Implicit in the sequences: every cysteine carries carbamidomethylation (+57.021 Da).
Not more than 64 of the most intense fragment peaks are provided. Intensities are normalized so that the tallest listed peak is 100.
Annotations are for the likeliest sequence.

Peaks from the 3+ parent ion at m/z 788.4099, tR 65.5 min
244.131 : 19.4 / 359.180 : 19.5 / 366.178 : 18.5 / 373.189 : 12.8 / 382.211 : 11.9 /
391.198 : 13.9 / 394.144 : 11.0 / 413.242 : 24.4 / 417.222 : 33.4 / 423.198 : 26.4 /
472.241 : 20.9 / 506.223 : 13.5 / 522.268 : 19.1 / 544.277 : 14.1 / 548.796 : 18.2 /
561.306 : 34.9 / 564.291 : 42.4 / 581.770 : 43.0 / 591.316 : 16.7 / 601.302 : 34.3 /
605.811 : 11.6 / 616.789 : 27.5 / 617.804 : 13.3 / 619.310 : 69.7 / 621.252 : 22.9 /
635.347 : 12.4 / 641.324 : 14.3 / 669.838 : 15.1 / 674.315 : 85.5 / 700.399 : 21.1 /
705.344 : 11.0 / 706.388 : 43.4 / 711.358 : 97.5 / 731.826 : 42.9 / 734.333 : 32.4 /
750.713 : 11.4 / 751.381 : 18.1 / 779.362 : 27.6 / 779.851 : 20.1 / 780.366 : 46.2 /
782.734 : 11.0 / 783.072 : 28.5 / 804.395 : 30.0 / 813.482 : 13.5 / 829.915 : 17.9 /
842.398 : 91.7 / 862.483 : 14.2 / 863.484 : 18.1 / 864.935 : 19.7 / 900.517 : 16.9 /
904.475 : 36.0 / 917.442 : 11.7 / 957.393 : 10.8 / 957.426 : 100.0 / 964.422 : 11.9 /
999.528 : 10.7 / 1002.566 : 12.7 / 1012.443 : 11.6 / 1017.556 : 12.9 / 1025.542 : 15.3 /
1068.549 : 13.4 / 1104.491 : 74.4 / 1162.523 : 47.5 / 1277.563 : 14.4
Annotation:
605.811: y10²⁺
641.324: y11²⁺ +A
669.838: y12²⁺ +G
751.381: y13²⁺ +Y
864.935: y16²⁺ +AVG
999.528: y19²⁺ +GVL
750.713: y21³⁺ +DH
366.178: b3 +LDH
423.198: b4 +G
522.268: b5 +V
635.347: b6 +L
706.388: b7 +A
862.483: b9 +VG
1025.542: b10 +Y
782.734: prec-NH3³⁺
783.072: prec-NH3³⁺ iso1
Interpretation: LDHGVLAVGYGADSGKDYWLVK
Certainty: fairly confident
PTMs: none | Formula: C109H163N27O32 | Precursor mass error: +5.1 ppm | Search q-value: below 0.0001 | Observed mass: 2362.208 Da | Order taken from the database: D2-H3, V8-G9, D13-K22
Apparently also in the isolation window: LDDKFDMFFNQR (2+), giving y3 417.222, b4 472.241, y4 564.291, b5 619.310, y5 711.358, b6 734.333, y6 842.398, y7 957.426, b8 1012.443, y8 1104.491

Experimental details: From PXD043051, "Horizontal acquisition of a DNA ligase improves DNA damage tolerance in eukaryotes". Organism(s): Adineta vaga. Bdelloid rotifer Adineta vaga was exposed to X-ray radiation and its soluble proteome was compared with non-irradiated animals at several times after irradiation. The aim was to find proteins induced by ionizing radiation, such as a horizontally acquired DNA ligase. Sample conditions: material: whole animal soluble protein extract. The enzyme used for digestion was trypsin. Acquired on timsTOF Pro.